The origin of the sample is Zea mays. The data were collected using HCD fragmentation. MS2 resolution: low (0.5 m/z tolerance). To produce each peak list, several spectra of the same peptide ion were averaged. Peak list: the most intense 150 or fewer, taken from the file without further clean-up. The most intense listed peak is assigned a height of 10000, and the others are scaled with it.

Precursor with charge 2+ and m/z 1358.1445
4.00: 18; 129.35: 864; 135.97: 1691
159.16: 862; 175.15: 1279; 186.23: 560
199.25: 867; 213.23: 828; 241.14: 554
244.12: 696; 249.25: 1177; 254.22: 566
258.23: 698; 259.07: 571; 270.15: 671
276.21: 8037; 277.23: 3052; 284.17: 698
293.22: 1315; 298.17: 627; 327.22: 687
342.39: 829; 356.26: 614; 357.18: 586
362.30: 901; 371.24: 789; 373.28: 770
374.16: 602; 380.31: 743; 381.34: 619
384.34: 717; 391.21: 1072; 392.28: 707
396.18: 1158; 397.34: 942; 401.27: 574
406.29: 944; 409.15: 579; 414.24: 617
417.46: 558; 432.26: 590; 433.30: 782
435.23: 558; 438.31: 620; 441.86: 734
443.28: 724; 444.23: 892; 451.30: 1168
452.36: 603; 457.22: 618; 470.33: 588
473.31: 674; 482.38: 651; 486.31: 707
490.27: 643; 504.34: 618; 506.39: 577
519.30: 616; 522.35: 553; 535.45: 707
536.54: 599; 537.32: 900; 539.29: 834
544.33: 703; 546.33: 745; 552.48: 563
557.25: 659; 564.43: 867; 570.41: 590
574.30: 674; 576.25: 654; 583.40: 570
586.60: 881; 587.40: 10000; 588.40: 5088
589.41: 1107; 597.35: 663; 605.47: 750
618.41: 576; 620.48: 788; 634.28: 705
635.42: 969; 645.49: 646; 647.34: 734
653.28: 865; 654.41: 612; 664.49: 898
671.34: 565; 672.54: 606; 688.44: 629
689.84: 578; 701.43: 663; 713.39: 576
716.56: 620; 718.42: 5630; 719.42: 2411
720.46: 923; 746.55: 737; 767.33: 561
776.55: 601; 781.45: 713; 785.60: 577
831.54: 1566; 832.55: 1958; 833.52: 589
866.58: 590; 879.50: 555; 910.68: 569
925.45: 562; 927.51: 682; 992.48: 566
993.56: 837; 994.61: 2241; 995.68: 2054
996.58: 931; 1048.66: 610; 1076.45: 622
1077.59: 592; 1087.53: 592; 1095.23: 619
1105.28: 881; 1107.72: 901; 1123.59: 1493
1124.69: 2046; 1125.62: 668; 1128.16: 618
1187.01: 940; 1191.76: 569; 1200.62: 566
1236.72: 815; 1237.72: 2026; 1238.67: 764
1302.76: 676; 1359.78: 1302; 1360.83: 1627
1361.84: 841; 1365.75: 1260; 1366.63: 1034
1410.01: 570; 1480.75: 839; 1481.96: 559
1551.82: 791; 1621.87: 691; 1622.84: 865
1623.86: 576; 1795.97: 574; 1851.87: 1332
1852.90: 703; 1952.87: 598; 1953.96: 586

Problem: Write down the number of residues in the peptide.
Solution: Length: 25 residues.

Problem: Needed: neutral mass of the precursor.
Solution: Result 2714.274 Da; calc: (m/z − 1.00728) × 2.

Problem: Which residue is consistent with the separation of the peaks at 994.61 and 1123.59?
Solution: Taking the difference yields 128.98, in agreement with glutamate (E), residue mass 129.04.

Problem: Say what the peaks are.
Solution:
y1	175.15
y2	276.21
y3	391.21
y4	490.27
y5	587.40
y6	718.42
y7	831.54
y8	994.61
y9	1123.59
y10	1236.72
y11	1365.75
y14	1621.87
b3	406.29
b5	564.43
y2-H2O	258.23
y3-H2O	373.28
y4-NH3	473.31
y5-NH3	570.41
y6-NH3	701.43
b5-H2O	546.33
b6-H2O	645.49
b7-H2O	746.55
a2	249.25
a6	635.42
y5 iso1	588.40
y6 iso1	719.42
y11 iso1	1366.63
y14 iso1	1622.84

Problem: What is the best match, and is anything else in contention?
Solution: LYESAVTTGGDAANEIEYLMPVDTR
Certainty: confident, 99%

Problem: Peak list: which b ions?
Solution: b3 and b5.

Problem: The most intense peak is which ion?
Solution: The ion y5 gives the peak at m/z 587.40; it corresponds to the last 5 residues (PVDTR), charge 1+.

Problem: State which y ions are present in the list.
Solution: y1, y2, y3, y4, y5, y6, y7, y8, y9, y10, y11 and y14.